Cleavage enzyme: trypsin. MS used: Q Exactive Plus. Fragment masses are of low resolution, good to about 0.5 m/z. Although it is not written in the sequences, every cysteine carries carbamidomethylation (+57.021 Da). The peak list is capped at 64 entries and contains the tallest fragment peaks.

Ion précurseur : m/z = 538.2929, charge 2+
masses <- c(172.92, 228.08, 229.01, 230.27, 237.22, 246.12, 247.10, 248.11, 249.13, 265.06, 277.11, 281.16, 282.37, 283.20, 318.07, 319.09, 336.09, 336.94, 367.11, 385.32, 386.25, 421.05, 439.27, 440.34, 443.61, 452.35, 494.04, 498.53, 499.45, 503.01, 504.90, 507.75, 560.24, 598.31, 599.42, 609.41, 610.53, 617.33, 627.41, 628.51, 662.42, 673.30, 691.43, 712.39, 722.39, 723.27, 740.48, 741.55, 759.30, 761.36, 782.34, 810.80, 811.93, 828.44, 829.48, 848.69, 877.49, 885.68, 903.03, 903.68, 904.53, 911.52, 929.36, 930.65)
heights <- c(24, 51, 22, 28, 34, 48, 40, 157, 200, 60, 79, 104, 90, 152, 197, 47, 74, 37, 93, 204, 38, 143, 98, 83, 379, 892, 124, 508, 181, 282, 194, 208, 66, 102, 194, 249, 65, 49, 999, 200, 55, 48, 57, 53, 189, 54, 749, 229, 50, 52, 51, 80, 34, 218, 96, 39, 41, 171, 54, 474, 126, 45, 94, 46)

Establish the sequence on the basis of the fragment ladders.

Precursor m/z = 538.2929, charge = 2+, neutral mass = 1074.571 Da.

y-ion ladder, read starting at the C-terminus, from H2O plus a proton (19.018):
y2 248.11: +229.09 = a gap that could be D + N, or K/Q + T
y3 385.32: +137.21 = H
y4 498.53: +113.21 = L/I
y5 627.41: +128.88 = E
y6 740.48: +113.07 = L/I
y7 903.68: +163.20 = Y
From the last y ion to the intact peptide (MH+): 171.90 = a gap that could be A + T, or D + G

From the N-terminus, the b series, with one proton (1.007) as its origin:
b? 336.09: +335.08 = an unresolved gap
b? 691.43: +355.34 = an unresolved gap
b? 828.44: +137.01 = H
b? 929.36: +100.92 = T
Mass difference, last b ion to MH+ minus H2O: 128.21 = K/Q

What the steps support is {171.90}YLELHT(K/Q); they leave the rest open. Each L may be isoleucine.

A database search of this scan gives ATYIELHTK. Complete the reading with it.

- AT: calculated 172.085, observed 171.90
Total: 1074.571 Da calculated, 1074.571 Da from the precursor.

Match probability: 0.99
Fragment assignments: 248.11 y2 | 385.32 y3 | 498.53 y4 | 627.41 y5 | 740.48 y6 | 903.68 y7 | 452.35 y7^2+ | 503.01 y8^2+ | 336.09 b3 | 691.43 b6 | 828.44 b7 | 929.36 b8 | 230.27 y2-H2O | 609.41 y5-H2O | 722.39 y6-H2O | 318.07 b3-H2O | 560.24 b5-H2O | 673.30 b6-H2O | 911.52 b8-H2O | 386.25 y3 13C | 499.45 y4 13C | 610.53 y5-H2O 13C | 628.51 y5 13C | 723.27 y6-H2O 13C | 741.55 y6 13C | 829.48 b7 13C | 904.53 y7 13C